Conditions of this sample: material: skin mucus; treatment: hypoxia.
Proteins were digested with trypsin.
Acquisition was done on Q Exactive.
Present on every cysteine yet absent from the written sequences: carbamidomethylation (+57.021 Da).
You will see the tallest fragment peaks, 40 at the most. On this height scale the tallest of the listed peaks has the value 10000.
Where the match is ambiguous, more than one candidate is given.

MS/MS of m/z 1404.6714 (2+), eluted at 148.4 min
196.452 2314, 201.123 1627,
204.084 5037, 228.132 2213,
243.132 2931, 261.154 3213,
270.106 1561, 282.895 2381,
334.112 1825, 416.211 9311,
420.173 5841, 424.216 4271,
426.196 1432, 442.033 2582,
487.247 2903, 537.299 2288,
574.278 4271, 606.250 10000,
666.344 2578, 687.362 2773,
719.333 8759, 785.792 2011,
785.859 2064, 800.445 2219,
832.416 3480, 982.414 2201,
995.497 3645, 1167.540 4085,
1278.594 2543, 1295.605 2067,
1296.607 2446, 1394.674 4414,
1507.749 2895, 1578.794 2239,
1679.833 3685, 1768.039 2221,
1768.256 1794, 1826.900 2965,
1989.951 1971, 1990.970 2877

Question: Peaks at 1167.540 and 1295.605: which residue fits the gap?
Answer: The difference is 128.065, which corresponds to glutamine (Q), residue mass 128.059.

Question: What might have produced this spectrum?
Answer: LEQDFGEYFTAIVQGDSLEEIYNK (0.99)

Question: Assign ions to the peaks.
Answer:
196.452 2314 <none>, 201.123 1627 <none>,
204.084 5037 <none>, 228.132 2213 <none>,
243.132 2931 <b2+>, 261.154 3213 <y2+>,
270.106 1561 <none>, 282.895 2381 <none>,
334.112 1825 <none>, 416.211 9311 <none>,
420.173 5841 <none>, 424.216 4271 <y3+>,
426.196 1432 <none>, 442.033 2582 <none>,
487.247 2903 <none>, 537.299 2288 <y4+>,
574.278 4271 <none>, 606.250 10000 <none>,
666.344 2578 <y5+>, 687.362 2773 <none>,
719.333 8759 <none>, 785.792 2011 <none>,
785.859 2064 <none>, 800.445 2219 <none>,
832.416 3480 <none>, 982.414 2201 <b8+>,
995.497 3645 <y8+>, 1167.540 4085 <y10+>,
1278.594 2543 <y11-NH3+>, 1295.605 2067 <y11+>,
1296.607 2446 <y11+ 13C>, 1394.674 4414 <y12+>,
1507.749 2895 <y13+>, 1578.794 2239 <y14+>,
1679.833 3685 <y15+>, 1768.039 2221 <none>,
1768.256 1794 <none>, 1826.900 2965 <y16+>,
1989.951 1971 <y17+>, 1990.970 2877 <y17+ 13C>

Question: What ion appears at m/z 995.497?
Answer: m/z 995.497 is identified as y8+, representing the last 8 residues (SLEEIYNK), charge 1+.